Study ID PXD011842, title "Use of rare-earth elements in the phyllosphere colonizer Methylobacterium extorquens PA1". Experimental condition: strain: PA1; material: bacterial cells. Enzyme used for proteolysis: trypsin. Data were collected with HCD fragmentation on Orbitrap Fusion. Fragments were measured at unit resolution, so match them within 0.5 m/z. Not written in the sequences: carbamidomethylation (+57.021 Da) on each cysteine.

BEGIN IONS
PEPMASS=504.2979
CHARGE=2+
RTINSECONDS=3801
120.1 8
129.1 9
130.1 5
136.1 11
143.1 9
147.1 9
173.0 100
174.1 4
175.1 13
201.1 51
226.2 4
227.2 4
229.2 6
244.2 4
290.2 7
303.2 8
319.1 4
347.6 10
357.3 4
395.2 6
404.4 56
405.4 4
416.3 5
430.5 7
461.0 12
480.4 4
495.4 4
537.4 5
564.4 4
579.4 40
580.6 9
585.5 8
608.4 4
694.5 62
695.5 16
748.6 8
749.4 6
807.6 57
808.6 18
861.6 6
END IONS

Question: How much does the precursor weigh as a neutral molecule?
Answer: In daltons, 1006.581, from (m/z − 1.00728) × 2.

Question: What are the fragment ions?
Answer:
m/z 136.1: immonium Y
m/z 173.0: a2
m/z 175.1: y1
m/z 201.1: b2
m/z 290.2: y4++
m/z 303.2: y2
m/z 347.6: y5++
m/z 404.4: y6++
m/z 416.3: y3
m/z 461.0: y7++
m/z 495.4: prec-H2O++
m/z 564.4: a5
m/z 579.4: y4
m/z 580.6: y4 13C
m/z 694.5: y5
m/z 695.5: y5 13C
m/z 807.6: y6
m/z 808.6: y6 13C

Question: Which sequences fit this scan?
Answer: SLLDYLKR
Conf.: 0.99